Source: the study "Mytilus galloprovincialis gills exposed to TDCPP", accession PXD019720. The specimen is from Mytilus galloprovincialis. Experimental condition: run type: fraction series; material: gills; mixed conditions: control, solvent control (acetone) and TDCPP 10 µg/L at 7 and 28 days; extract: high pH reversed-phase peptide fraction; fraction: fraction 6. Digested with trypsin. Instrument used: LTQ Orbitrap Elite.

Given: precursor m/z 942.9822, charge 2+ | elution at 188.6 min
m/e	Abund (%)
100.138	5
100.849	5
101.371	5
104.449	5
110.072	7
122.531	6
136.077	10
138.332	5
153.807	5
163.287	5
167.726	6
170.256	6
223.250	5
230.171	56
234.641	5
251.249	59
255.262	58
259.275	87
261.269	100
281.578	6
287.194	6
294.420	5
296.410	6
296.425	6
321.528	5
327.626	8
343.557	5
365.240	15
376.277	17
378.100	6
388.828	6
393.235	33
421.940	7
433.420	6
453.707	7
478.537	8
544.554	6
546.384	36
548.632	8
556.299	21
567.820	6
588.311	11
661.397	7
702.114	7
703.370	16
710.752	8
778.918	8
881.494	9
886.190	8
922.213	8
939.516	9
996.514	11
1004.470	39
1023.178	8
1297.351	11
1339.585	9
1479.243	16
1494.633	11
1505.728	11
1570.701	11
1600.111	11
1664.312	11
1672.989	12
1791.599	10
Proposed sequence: [TMT6plex]-YYFWDYGN[Deamidated]GLK[TMT6plex]
Estimated confidence: 0.98
Other candidates: none close
Chemical formula: C87[13C]8H127N15[15N]2O23 | Calculated monoisotopic mass: 1883.9500 Da | Mass error: -0.1 ppm | From protein: Signal peptidase complex subunit 3 (MGAL_10B076934, A0A8B6FDM2) | Residues: 127-137 | Neutral mass: 1883.950 Da
Annotation: 136.08 immonium Y; 230.17 whole tag; 365.24 a(1); 376.28 y(1); 393.24 b(1); 546.38 y(3); 556.30 b(2); 703.37 b(3); 881.49 y(6); 996.51 y(7); 1004.47 b(5); 1339.59 b(8)